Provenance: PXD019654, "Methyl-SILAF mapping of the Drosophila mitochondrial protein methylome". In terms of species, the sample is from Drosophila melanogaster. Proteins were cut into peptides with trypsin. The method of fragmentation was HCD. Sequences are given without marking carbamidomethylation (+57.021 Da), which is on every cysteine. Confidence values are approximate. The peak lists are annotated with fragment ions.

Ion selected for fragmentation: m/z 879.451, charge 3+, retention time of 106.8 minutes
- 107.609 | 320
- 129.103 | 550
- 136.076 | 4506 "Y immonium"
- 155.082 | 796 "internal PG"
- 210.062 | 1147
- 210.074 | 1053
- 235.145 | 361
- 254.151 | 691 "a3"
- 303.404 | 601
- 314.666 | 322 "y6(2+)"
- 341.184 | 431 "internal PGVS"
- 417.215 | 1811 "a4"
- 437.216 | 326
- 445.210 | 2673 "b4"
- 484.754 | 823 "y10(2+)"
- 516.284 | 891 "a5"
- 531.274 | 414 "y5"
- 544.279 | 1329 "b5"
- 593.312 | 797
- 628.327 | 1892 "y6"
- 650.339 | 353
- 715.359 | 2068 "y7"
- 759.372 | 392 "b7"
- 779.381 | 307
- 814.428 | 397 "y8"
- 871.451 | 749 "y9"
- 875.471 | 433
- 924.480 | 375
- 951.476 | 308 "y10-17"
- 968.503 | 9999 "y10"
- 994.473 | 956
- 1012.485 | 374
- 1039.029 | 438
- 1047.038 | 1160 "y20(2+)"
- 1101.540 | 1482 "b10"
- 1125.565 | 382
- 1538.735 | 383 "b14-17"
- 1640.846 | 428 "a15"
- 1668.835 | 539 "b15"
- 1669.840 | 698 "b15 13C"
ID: (-17.03)-QGIYVNTEGRPQQTLPGVSPPGMAR, probability 90%
Calculated monoisotopic mass: 2635.3177 Da; Intensity explained: 80%; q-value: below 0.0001; Neutral mass: 2635.331 Da; Residues the ladder does not order: Q1-Y4, N6-T7, E8-R10, P11-L15, P21-R25